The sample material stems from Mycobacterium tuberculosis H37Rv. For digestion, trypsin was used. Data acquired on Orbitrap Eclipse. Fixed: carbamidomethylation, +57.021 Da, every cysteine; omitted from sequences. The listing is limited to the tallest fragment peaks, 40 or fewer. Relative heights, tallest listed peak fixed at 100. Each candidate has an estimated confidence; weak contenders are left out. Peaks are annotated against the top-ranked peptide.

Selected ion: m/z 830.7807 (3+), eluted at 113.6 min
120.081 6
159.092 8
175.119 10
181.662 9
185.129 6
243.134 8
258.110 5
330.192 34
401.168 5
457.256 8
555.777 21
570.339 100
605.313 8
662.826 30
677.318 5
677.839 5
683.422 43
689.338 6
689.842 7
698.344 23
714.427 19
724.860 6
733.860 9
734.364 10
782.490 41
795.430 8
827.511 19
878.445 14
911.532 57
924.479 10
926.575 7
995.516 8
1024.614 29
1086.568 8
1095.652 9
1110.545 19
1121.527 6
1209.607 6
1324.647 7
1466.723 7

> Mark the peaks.
175.119 (y1 +R); 570.339 (y6); 683.422 (y7 +L); 782.490 (y8 +V); 911.532 (y9 +E); 1024.614 (y10 +L); 1095.652 (y11 +A); 795.430 (b8); 924.479 (b9 +E); 995.516 (b10 +A); 1110.545 (b11 +D); 555.777 (b11^2); 1209.607 (b12 +V); 605.313 (b12^2); 1324.647 (b13 +D); 662.826 (b13^2); 698.344 (b14^2 +A); 1466.723 (b15 +A); 733.860 (b15^2); 689.338 (b14-18^2); 724.860 (b15-18^2); 185.129 (int. AL); 243.134 (int. LE); 258.110 (int. DAA); 401.168 (int. ADVD); 689.842 (b14-18^2 13C); 734.364 (b15^2 13C)

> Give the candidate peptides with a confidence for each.
1. LSLGHTSVEADVDAALEVLPGAVAR | 99%

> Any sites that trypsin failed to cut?
Missed cleavages: none.

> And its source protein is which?
IscS-like cysteine desulfurase (iscS, P9WQ71), residues 356 to 380.

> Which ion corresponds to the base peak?
m/z 570.339, ion y6, the last 6 residues (PGAVAR), charge 1+.

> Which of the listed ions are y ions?
y1, y6, y7, y8, y9, y10 and y11.